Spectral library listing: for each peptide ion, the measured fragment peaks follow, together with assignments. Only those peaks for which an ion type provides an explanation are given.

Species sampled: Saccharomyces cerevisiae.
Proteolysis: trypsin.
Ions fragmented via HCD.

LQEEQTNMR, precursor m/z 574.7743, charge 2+
- [175.120,16] = y1
- [225.126,13] = b2-NH3
- [242.152,18] = b2
- [509.226,31] = y8-H2O++
- [521.256,24] = y4
- [649.308,9] = y5
- [778.355,34] = y6
- [890.378,10] = y7-NH3
- [907.396,100] = y7
- [1018.436,33] = y8-NH3
Match confidence: 0.99